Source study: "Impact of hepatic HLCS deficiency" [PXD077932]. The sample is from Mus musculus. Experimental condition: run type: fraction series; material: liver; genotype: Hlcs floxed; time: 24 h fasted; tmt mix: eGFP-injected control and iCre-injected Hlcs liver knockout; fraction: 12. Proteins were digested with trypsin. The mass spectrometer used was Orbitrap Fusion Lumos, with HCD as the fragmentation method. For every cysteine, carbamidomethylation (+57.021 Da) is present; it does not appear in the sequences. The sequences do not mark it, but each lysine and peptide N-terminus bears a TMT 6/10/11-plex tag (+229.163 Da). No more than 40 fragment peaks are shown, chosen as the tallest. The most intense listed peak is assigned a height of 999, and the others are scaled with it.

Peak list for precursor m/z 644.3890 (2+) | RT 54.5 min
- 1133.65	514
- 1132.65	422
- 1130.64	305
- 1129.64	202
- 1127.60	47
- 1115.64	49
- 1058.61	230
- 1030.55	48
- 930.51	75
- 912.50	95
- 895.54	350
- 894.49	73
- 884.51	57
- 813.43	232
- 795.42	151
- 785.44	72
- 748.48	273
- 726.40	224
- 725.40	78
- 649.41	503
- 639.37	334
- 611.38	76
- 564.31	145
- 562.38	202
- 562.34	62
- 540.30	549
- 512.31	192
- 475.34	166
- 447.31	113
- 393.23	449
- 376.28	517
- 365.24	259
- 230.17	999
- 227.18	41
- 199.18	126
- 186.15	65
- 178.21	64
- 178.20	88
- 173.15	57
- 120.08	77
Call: YFVSSVK
Assignment confidence: high
Also possible: none
Chemical formula: C56[13C]8H100N10[15N]2O15
Calculated monoisotopic mass: 1286.7640 Da
Precursor mass error: -0.4 ppm
Intensity explained: 68%
From protein: Mannose-binding protein C (Mbl2, P41317)
Location: 134-140
Organism: Mus musculus
Order not shown by the fragments: none
Peak annotations:
- 1133.65	514 "none"
- 1132.65	422 "none"
- 1130.64	305 "none"
- 1129.64	202 "none"
- 1127.60	47 "none"
- 1115.64	49 "none"
- 1058.61	230 "none"
- 1030.55	48 "none"
- 930.51	75 "none"
- 912.50	95 "b6"
- 895.54	350 "y6"
- 894.49	73 "b6-H2O"
- 884.51	57 "a6"
- 813.43	232 "b5"
- 795.42	151 "b5-H2O"
- 785.44	72 "a5"
- 748.48	273 "y5"
- 726.40	224 "b4"
- 725.40	78 "none"
- 649.41	503 "y4"
- 639.37	334 "b3"
- 611.38	76 "a3"
- 564.31	145 "none"
- 562.38	202 "y3"
- 562.34	62 "none"
- 540.30	549 "b2"
- 512.31	192 "a2"
- 475.34	166 "y2"
- 447.31	113 "none"
- 393.23	449 "b1"
- 376.28	517 "y1"
- 365.24	259 "a1"
- 230.17	999 "tag ion"
- 227.18	41 "none"
- 199.18	126 "none"
- 186.15	65 "none"
- 178.21	64 "none"
- 178.20	88 "none"
- 173.15	57 "none"
- 120.08	77 "imm. F"